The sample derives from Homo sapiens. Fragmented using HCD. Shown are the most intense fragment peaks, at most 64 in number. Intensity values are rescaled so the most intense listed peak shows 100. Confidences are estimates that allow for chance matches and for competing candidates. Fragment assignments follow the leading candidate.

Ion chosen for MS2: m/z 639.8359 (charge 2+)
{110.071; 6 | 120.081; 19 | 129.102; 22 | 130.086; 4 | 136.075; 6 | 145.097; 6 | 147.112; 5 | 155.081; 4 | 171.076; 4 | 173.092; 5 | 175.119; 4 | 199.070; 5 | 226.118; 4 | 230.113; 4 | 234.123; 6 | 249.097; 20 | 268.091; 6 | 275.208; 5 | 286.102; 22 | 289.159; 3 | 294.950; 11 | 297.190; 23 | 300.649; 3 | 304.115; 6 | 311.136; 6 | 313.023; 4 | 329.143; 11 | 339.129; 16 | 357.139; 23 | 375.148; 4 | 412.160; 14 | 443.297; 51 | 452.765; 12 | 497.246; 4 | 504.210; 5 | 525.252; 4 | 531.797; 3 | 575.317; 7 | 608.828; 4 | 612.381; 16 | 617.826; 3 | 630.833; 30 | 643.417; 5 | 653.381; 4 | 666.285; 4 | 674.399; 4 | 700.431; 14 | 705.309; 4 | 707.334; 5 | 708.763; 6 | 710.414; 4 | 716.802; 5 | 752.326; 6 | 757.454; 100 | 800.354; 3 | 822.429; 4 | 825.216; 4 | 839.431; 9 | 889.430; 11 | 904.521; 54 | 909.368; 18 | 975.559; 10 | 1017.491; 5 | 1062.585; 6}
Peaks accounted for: y1 147.112, y2 275.208, y4 443.297, y6 643.417, y7 700.431, y8 757.454, y9 904.521, y9++ 452.765, y10 975.559, y11 1062.585, y11++ 531.797, y12++ 575.317, b3 304.115, b4 375.148, y1-H2O 129.102, y1-NH3 130.086, b2-H2O 199.070, b3-H2O 286.102, b4-H2O 357.139, b5-H2O 504.210, precursor-H2O++ 630.833, internal PAK 297.190, immonium F 120.081
Candidates, best first:
1. ESSAFGGSLPAKK, probability 0.99
PTMs: none
Chemical formula: C56H91N15O19
Calculated mass: 1277.6616 Da
Share of listed intensity explained: 62%
Backbone bonds with an ion: 10 of 12
From protein: HAUS augmin-like complex subunit 6 (HAUS6, Q7Z4H7)
Protein positions: 517-529
Taxon: Homo sapiens
Residues whose order the peaks leave open: S8-L9, P10-A11